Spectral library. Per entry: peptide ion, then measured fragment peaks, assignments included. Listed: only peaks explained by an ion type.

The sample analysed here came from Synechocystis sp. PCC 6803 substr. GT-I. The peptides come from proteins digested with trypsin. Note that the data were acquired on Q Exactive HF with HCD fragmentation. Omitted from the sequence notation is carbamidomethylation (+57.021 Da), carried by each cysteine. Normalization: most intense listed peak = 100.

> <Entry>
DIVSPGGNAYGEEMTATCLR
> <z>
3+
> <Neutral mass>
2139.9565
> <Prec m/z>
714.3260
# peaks
ion at 155.081, 8.6 [int(PG)]; ion at 159.076, 5.4 [int(GE-CO)]; ion at 175.119, 14.6 [y(1)]; ion at 187.071, 10.4 [int(GE)]; ion at 187.108, 16.0 [int(VS)]; ion at 201.124, 100.0 [a(2)]; ion at 229.118, 78.6 [b(2)]; ion at 288.203, 7.6 [y(2)];
ion at 316.114, 5.7 [int(GEE)]; ion at 326.146, 13.1 [int(PGGN)]; ion at 328.187, 36.3 [b(3)]; ion at 397.183, 15.1 [int(PGGNA)]; ion at 415.219, 19.4 [b(4)]; ion at 448.233, 19.6 [y(3)]; ion at 532.251, 6.8 [y(4)-NH3]; ion at 549.282, 55.4 [y(4)];
ion at 560.246, 10.3 [int(PGGNAY)]; ion at 620.319, 60.1 [y(5)]; ion at 703.359, 4.9 [y(6)-H2O]; ion at 721.366, 84.1 [y(6)]; ion at 811.395, 11.9 [b(9)]; ion at 852.406, 46.3 [y(7)]; ion at 854.874, 14.3 [y(16)-H2O(2+)]; ion at 863.880, 31.9 [y(16)(2+)];
ion at 907.398, 5.5 [y(17)(2+)]; ion at 981.452, 34.0 [y(8)]; ion at 1110.496, 9.0 [y(9)]; ion at 1149.505, 11.3 [y(10)-H2O]; ion at 1167.514, 44.5 [y(10)]; ion at 1289.567, 5.4 [b(13)]; ion at 1330.577, 19.8 [y(11)]; ion at 1401.617, 6.5 [y(12)]
How sure: 99%

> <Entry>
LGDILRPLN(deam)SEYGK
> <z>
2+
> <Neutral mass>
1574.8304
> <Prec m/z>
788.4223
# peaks
ion at 129.102, 41.7 [y(1)-H2O]; ion at 130.087, 20.2 [y(1)-NH3]; ion at 136.076, 39.9 [imm Y]; ion at 147.113, 46.5 [y(1)]; ion at 171.113, 4.1 [b(2)]; ion at 186.124, 18.8 [y(2)-H2O]; ion at 204.135, 100.0 [y(2)]; ion at 227.175, 7.9 [int(IL)];
ion at 286.140, 30.1 [b(3)]; ion at 367.198, 77.7 [y(3)]; ion at 371.229, 20.1 [a(4)]; ion at 399.224, 13.3 [b(4)]; ion at 496.240, 8.3 [y(4)]; ion at 583.272, 70.8 [y(5)]; ion at 589.314, 4.0 [y(10)(2+)]; ion at 645.856, 32.4 [y(11)(2+)];
ion at 668.409, 46.2 [b(6)]; ion at 698.299, 37.2 [y(6)]; ion at 703.371, 11.1 [y(12)(2+)]; ion at 731.881, 14.9 [y(13)(2+)]; ion at 779.421, 21.5 [precursor-H2O(2+)]; ion at 850.551, 14.5 [a(8)]; ion at 878.547, 36.5 [b(8)]; ion at 890.428, 7.6 [y(8)-H2O];
ion at 908.437, 41.4 [y(8)]; ion at 993.573, 88.2 [b(9)]; ion at 1047.518, 4.1 [y(9)-NH3]; ion at 1064.536, 19.2 [y(9)]; ion at 1080.604, 12.0 [b(10)]; ion at 1177.623, 15.2 [y(10)]; ion at 1181.653, 12.2 [a(11)]; ion at 1209.649, 75.4 [b(11)];
ion at 1344.716, 20.1 [a(12)]; ion at 1372.711, 46.8 [b(12)]; ion at 1401.738, 4.0 [a(13)]; ion at 1429.740, 25.9 [b(13)]
How sure: 99%

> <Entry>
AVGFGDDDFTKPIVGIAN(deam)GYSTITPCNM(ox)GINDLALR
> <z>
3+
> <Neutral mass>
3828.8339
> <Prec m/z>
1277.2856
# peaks
ion at 288.203, 5.1 [y(2)]; ion at 310.212, 3.2 [int(PIV)]; ion at 336.119, 2.7 [int(N(deam)GY)]; ion at 359.240, 8.8 [y(3)]; ion at 472.324, 12.5 [y(4)]; ion at 480.319, 3.4 [int(PIVGI)]; ion at 587.352, 4.4 [y(5)]; ion at 663.334, 3.9 [y(12)-CH4SO(2+)];
ion at 695.334, 47.3 [y(12)(2+)]; ion at 701.394, 12.7 [y(6)]; ion at 745.857, 16.3 [y(13)(2+)]; ion at 777.304, 3.8 [b(8)]; ion at 814.482, 2.9 [y(7)]; ion at 871.500, 13.7 [y(8)]; ion at 924.375, 3.6 [b(9)]; ion at 1007.403, 4.5 [b(10)-H2O];
ion at 1018.538, 5.8 [y(9)]; ion at 1025.417, 3.3 [b(10)]; ion at 1132.576, 7.9 [y(10)]; ion at 1153.514, 8.3 [b(11)]; ion at 1325.664, 33.6 [y(12)-CH4SO]; ion at 1363.655, 7.0 [b(13)]; ion at 1372.636, 3.3 [y(12)-NH3]; ion at 1389.662, 100.0 [y(12)];
ion at 1426.710, 15.1 [y(13)-CH4SO]; ion at 1444.708, 5.2 [b(14)-H2O]; ion at 1462.720, 17.0 [b(14)]; ion at 1490.708, 44.2 [y(13)]; ion at 1519.752, 4.5 [b(15)]; ion at 1539.792, 2.8 [y(14)-CH4SO]; ion at 1603.795, 8.2 [y(14)]; ion at 1632.829, 11.9 [b(16)];
ion at 1703.868, 10.4 [b(17)]; ion at 1704.861, 15.8 [b(17) iso1]; ion at 1791.876, 5.8 [y(16)]; ion at 1818.896, 7.5 [b(18)]; ion at 2011.958, 4.5 [y(18)]; ion at 2038.973, 3.2 [b(20)]; ion at 2126.990, 5.4 [y(19)]; ion at 2198.020, 3.5 [y(20)];
ion at 2340.146, 2.7 [b(23)]; ion at 2423.191, 2.8 [b(24)-H2O]; ion at 2441.188, 4.4 [b(24)]
How sure: 99%

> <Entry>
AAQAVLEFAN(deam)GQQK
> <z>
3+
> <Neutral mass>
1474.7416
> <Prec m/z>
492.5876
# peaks
ion at 102.055, 14.1 [imm E]; ion at 115.087, 9.8 [a(2)]; ion at 120.081, 100.0 [imm F]; ion at 129.103, 4.4 [y(1)-H2O]; ion at 143.082, 8.8 [b(2)]; ion at 143.118, 3.3 [int(AV-CO)]; ion at 147.113, 4.0 [y(1)]; ion at 171.113, 4.3 [int(AV)];
ion at 185.165, 3.0 [int(VL-CO)]; ion at 191.118, 7.0 [int(FA-CO)]; ion at 200.103, 7.3 [int(AQ)]; ion at 213.160, 2.8 [int(VL)]; ion at 215.140, 3.9 [int(LE-CO)]; ion at 219.113, 4.1 [int(FA)]; ion at 243.134, 8.0 [int(LE)]; ion at 257.127, 2.9 [int(QQ)];
ion at 257.160, 3.6 [y(2)-H2O]; ion at 258.145, 6.7 [y(2)-NH3]; ion at 271.140, 14.3 [b(3)]; ion at 275.172, 7.1 [y(2)]; ion at 284.197, 3.9 [int(AVL)]; ion at 299.171, 5.0 [int(QAV)]; ion at 301.117, 13.2 [int(N(deam)GQ)]; ion at 323.661, 5.7 [y(6)(2+)];
ion at 342.177, 20.1 [b(4)]; ion at 370.209, 2.9 [int(AQAV)]; ion at 413.251, 4.8 [a(5)]; ion at 429.174, 3.3 [int(N(deam)GQQ)]; ion at 441.246, 14.2 [b(5)]; ion at 460.252, 17.4 [y(4)]; ion at 554.330, 7.1 [b(6)]; ion at 558.251, 5.0 [y(5)-NH3];
ion at 575.279, 68.5 [y(5)]; ion at 646.316, 43.0 [y(6)]; ion at 793.385, 18.6 [y(7)]; ion at 904.413, 4.1 [y(8)-H2O]; ion at 922.426, 5.1 [y(8)]
How sure: 99%